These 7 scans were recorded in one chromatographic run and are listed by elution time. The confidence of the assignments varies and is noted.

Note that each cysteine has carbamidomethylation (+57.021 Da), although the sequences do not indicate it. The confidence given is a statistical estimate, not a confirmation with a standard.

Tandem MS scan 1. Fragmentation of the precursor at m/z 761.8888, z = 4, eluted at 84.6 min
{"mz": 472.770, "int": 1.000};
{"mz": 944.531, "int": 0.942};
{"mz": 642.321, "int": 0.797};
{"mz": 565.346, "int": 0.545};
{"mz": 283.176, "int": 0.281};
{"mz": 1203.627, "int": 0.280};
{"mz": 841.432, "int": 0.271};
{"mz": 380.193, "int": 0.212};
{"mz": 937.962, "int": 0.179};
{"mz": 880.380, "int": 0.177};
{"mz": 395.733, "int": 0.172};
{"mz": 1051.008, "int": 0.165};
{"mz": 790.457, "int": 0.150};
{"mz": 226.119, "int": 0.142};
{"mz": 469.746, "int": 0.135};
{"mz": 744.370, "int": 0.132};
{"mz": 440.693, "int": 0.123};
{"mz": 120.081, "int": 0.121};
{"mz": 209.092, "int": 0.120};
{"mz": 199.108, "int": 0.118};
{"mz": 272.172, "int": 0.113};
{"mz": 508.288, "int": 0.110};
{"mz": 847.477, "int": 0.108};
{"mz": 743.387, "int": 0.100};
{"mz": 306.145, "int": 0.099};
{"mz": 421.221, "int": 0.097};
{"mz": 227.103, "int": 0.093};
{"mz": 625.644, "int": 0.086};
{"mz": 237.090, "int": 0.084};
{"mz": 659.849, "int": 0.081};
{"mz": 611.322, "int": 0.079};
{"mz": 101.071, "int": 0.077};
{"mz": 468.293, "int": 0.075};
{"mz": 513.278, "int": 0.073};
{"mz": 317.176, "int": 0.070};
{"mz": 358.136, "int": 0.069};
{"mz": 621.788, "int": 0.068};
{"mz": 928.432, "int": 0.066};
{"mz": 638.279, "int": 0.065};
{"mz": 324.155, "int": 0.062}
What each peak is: {"468.293": "y4", "565.346": "y5", "283.176": "y5²⁺", "790.457": "y7", "395.733": "y7²⁺", "847.477": "y8", "944.531": "y9", "472.770": "y9²⁺", "508.288": "y10²⁺", "227.103": "b2", "324.155": "b3", "611.322": "b12²⁺", "659.849": "b13²⁺", "1051.008": "b21²⁺", "209.092": "b2-H2O", "306.145": "b3-H2O", "841.432": "b8-H2O", "421.221": "b8-H2O²⁺", "469.746": "b9-H2O²⁺", "1203.627": "b12-H2O", "199.108": "a2", "226.119": "int(QP)", "358.136": "int(ADGN)", "380.193": "int(PGPQ)", "638.279": "int(PPEQAD)", "101.071": "immonium Q"}
Rank 1: EPPPPGRQPPPAPPEQADGNAPGPQPPPVR
How sure: 0.90
Next best: none close
Precursor error: -0.1 ppm; Intensity explained: 72%

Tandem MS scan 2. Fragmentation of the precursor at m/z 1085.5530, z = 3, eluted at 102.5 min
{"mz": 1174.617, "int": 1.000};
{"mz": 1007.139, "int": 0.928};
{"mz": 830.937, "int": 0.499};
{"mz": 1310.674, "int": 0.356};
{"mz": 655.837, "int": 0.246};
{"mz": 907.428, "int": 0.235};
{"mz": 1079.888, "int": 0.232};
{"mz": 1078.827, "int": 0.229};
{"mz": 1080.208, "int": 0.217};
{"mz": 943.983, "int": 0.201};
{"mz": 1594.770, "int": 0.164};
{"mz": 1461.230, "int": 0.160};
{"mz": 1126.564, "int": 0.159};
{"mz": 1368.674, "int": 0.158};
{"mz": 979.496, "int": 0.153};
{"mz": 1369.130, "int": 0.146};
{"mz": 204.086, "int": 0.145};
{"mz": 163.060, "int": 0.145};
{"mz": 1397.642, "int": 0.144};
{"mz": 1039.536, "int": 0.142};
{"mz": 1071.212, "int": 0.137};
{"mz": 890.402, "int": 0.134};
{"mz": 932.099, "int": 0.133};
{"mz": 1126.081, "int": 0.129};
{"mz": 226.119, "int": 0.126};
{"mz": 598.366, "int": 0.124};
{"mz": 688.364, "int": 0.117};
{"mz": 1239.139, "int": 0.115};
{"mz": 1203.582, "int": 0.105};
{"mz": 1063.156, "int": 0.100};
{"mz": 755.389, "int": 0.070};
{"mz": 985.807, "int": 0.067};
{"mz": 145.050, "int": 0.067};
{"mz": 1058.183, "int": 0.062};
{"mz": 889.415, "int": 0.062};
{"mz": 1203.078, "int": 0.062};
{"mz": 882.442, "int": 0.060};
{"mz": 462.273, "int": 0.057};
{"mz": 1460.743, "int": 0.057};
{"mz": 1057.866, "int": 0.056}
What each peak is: {"598.366": "y5", "1039.536": "y9", "1126.564": "y10", "1310.674": "y12", "655.837": "y12²⁺", "830.937": "y16²⁺", "943.983": "y18²⁺", "979.496": "y19²⁺", "1126.081": "y22²⁺", "1174.617": "y23²⁺", "1460.743": "y30²⁺", "907.428": "b9", "1368.674": "b14", "1594.770": "b16", "889.415": "b9-H2O", "890.402": "b9-NH3", "1079.888": "p-NH3³⁺", "226.119": "int(QP)", "462.273": "int(PPPVA)"}
Rank 1: (carb)-KYGGSVGSQPPPVAPEPGPVPSSPSQEPPTKR
How sure: 0.90
Next best: none close
Precursor error: +0.1 ppm; Intensity explained: 56%

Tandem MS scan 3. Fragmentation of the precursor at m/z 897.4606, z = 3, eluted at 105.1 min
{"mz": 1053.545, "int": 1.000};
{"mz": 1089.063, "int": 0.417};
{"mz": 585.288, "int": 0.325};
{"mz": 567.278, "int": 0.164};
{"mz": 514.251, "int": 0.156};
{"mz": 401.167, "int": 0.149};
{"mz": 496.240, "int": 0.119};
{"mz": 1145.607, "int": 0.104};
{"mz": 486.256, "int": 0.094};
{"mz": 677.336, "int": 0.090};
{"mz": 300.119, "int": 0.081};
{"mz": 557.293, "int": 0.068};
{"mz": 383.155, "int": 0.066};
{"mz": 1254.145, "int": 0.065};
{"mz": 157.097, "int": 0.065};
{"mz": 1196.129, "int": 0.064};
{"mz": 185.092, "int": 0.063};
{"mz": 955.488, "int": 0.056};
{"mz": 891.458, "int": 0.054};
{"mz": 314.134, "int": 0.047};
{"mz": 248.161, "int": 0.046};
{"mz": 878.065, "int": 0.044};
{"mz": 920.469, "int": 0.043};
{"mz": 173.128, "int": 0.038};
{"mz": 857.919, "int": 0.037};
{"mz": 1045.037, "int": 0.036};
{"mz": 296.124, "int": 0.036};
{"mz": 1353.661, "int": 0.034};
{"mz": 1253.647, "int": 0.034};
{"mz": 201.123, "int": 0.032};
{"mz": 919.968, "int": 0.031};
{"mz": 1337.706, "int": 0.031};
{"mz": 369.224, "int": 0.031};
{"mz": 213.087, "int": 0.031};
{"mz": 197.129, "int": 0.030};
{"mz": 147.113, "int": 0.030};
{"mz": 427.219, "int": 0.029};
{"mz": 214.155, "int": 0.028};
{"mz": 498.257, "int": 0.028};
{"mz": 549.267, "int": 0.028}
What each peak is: {"147.113": "y1", "248.161": "y2", "1353.661": "y13", "677.336": "y13²⁺", "919.968": "y17²⁺", "955.488": "y18²⁺", "1053.545": "y20²⁺", "1089.063": "y21²⁺", "1145.607": "y22²⁺", "1196.129": "y23²⁺", "1253.647": "y24²⁺", "185.092": "b2", "300.119": "b3", "401.167": "b4", "514.251": "b5", "585.288": "b6", "1337.706": "b13", "1045.037": "y20-NH3²⁺", "383.155": "b4-H2O", "496.240": "b5-H2O", "567.278": "b6-H2O", "157.097": "a2", "486.256": "a5", "557.293": "a6", "891.458": "p-H2O³⁺", "197.129": "int(PV)", "213.087": "int(PD)", "296.124": "int(PDT-H2O)", "314.134": "int(PDT)", "427.219": "int(PDTL)", "498.257": "int(PDTLA)", "920.469": "y17²⁺ M+1", "1254.145": "y24²⁺ M+1"}
Rank 1: SPDTLAPVASERLPPQQSGGPEVETK
How sure: 0.90
Next best: none close
Precursor error: +1.5 ppm; Intensity explained: 94%

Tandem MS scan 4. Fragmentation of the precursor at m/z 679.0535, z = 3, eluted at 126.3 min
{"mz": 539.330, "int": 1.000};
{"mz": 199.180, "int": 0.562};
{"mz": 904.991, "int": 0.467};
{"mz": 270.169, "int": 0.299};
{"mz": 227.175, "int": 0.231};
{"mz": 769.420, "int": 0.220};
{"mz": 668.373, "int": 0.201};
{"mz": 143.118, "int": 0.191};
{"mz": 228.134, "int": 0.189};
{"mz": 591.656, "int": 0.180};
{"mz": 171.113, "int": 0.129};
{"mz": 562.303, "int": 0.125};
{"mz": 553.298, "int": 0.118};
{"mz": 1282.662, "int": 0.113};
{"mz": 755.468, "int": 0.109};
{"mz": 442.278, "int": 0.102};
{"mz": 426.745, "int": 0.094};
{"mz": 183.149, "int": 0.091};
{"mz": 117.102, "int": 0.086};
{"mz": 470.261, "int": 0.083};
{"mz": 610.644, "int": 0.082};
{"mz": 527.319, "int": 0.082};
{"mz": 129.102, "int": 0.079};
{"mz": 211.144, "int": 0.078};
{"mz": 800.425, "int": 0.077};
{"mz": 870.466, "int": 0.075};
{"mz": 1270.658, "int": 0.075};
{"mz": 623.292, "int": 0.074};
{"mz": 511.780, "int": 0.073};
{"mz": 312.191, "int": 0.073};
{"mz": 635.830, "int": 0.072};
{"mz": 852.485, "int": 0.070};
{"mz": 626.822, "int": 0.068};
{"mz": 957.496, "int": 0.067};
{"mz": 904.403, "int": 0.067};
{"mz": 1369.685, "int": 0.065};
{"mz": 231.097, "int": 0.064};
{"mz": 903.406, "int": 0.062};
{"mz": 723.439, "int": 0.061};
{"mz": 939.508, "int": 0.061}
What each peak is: {"442.278": "y4", "539.330": "y5", "270.169": "y5²⁺", "668.373": "y6", "769.420": "y7", "870.466": "y8", "957.496": "y9", "1282.662": "y12", "1369.685": "y13", "904.991": "y17²⁺", "227.175": "b2", "199.180": "a2", "143.118": "int(AV-CO)", "171.113": "int(AV)", "183.149": "int(LP-CO)", "211.144": "int(LP)", "231.097": "int(TE)", "312.191": "int(PLT)", "527.319": "int(PLTKS)"}
Rank 1: LLPLTKSPVESTTEPPAVR
How sure: 0.99
Next best: none close
Precursor error: +1.3 ppm; Intensity explained: 68%

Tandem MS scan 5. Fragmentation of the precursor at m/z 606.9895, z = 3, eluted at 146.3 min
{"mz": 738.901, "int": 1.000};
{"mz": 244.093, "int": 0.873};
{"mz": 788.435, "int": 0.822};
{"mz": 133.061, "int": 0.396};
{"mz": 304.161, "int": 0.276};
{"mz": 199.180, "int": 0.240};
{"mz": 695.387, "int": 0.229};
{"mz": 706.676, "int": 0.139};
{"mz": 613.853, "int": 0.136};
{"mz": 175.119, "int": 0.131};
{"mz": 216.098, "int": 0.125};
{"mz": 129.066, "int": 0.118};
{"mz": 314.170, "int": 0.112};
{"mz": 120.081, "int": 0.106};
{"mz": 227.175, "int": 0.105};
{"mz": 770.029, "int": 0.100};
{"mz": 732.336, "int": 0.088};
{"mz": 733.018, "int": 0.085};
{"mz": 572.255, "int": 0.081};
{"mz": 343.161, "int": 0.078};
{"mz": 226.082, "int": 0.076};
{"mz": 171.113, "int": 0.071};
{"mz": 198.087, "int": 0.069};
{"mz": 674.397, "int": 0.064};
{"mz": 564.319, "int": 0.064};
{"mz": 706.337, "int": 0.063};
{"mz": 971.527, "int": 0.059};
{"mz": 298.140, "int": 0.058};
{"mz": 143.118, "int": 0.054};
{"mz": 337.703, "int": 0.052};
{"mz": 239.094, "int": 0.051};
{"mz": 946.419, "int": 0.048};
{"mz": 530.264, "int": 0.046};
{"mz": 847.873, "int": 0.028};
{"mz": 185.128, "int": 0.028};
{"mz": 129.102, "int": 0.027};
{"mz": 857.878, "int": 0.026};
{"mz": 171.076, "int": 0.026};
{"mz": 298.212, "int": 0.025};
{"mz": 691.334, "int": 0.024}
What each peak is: {"175.119": "y1", "674.397": "y6", "337.703": "y6²⁺", "971.527": "y9", "564.319": "y10²⁺", "613.853": "y11²⁺", "695.387": "y12²⁺", "738.901": "y13²⁺", "788.435": "y14²⁺", "244.093": "b2", "343.161": "b3", "226.082": "b2-H2O", "216.098": "a2", "185.128": "int(LA)", "298.140": "int(PAE)", "120.081": "immonium F"}
Rank 1: N(deam)QVSYVRPAEPAFLAR
How sure: 0.60
Next best: NQ(deam)VSYVRPAEPAFLAR (prob. 0.40)

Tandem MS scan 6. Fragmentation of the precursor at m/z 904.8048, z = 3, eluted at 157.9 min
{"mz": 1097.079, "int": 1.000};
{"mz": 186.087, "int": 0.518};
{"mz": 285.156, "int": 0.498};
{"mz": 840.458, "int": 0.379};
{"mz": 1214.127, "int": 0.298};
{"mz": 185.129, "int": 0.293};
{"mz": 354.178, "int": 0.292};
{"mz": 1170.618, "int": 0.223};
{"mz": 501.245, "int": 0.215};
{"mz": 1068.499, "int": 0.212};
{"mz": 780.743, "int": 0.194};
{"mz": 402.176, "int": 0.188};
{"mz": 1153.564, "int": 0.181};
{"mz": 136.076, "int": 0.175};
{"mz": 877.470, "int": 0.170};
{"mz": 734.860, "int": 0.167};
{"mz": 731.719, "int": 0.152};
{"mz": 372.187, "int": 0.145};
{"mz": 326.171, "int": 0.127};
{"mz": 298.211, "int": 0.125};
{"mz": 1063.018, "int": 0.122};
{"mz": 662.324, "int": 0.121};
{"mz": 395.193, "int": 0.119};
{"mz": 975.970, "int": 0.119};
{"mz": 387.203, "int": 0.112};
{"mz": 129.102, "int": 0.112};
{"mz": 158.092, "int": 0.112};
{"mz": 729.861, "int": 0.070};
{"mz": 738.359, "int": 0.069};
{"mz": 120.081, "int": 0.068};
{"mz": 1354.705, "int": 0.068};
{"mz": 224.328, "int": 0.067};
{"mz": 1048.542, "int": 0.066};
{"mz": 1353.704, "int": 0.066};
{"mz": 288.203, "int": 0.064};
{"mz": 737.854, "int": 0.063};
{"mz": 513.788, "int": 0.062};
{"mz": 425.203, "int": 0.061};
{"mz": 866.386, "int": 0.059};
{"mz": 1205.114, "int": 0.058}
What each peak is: {"840.458": "y8", "877.470": "y17²⁺", "1097.079": "y21²⁺", "1170.618": "y22²⁺", "1214.127": "y23²⁺", "186.087": "b2", "285.156": "b3", "372.187": "b4", "129.102": "y1-H2O", "1205.114": "y23-H2O²⁺", "354.178": "b4-H2O", "501.245": "b5-H2O", "158.092": "a2", "185.129": "int(AI)", "120.081": "immonium F"}
Rank 1: NAVSFPNLDSPNVSSTLKPPSNNAIK isolated at M+1
How sure: 0.90
Next best: none close
Intensity explained: 61%

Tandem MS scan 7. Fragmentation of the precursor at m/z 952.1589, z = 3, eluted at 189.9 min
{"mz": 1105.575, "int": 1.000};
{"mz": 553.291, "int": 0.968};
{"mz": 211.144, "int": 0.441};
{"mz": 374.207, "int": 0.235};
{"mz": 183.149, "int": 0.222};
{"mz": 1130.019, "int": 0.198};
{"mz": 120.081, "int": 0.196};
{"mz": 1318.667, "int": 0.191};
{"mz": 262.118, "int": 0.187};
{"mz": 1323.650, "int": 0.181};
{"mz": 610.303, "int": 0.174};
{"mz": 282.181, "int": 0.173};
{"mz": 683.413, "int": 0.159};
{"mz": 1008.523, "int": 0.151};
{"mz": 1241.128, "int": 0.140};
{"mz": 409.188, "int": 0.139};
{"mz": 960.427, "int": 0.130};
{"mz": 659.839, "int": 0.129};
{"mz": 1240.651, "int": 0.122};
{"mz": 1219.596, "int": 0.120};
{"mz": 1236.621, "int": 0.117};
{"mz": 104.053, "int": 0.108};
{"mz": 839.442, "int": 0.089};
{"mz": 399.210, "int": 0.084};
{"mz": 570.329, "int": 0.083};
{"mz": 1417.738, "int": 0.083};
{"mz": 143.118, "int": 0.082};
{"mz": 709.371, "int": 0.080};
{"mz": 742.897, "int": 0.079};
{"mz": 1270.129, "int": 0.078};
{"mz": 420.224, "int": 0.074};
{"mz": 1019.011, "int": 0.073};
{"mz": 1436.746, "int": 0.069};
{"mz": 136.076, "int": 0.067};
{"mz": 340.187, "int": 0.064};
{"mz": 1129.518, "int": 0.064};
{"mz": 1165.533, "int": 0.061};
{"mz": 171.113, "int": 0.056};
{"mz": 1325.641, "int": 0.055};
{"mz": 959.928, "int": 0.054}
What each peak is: {"399.210": "y3", "1008.523": "y9", "1105.575": "y10", "553.291": "y10²⁺", "1236.621": "y11", "1323.650": "y12", "211.144": "b2", "374.207": "b3", "570.329": "b5", "683.413": "b6", "1219.596": "b11", "1318.667": "b12", "1417.738": "b13", "610.303": "y11-NH3²⁺", "183.149": "a2", "104.053": "immonium M", "136.076": "immonium Y"}
Rank 1: PLYPVIYDSNGVVLSMPPIINGDHSR isolated at M+1
How sure: 0.90
Next best: none close
Intensity explained: 65%

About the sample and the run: The material is from Homo sapiens. Protein cleavage by trypsin. Spectra were acquired by HCD fragmentation.